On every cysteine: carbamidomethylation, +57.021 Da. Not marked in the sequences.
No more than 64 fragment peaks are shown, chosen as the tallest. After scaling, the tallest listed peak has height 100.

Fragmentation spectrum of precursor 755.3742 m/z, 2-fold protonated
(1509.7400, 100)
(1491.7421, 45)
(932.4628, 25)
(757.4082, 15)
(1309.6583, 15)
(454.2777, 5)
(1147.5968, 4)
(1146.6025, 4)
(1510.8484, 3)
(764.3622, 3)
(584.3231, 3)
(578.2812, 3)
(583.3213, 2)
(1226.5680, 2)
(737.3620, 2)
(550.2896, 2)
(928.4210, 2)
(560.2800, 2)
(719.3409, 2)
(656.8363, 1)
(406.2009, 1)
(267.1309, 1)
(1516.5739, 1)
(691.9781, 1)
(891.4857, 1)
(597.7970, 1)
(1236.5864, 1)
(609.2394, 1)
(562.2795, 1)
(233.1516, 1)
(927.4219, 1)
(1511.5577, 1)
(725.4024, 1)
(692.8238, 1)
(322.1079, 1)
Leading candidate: EAYK[+86.0368]WYELGHK 0.90
Molecular formula: C72H100N16O20
Monoisotopic mass: 1508.7300 Da
Precursor error: +2.6 ppm
Protein: Aspartyl/asparaginyl beta-hydroxylase (Asph, Q8BSY0)
Position in protein: 525-535
Precursor neutral mass: 1508.734 Da
Residues the ladder does not order: E1-A2, L8-G9, H10-K11
Ions assigned: [(406.2009, "int YEL"), (454.2777, "y4"), (550.2896, "a4"), (578.2812, "b4"), (583.3213, "y5"), (764.3622, "b5"), (927.4219, "b6"), (932.4628, "y7"), (1146.6025, "y8"), (1147.5968, "y8 M+1"), (1226.5680, "b9"), (1309.6583, "y9"), (1509.7400, "precursor")]

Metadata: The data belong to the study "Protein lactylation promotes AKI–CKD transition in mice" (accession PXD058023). Biological source: Mus musculus. Recorded for this sample: material: kidney. The protein sample was treated with trypsin for digestion. The mass spectrometer used for acquisition was timsTOF Pro. The peak lists were processed by MaxQuant, which moves fragments of known charge to their 1+ m/z.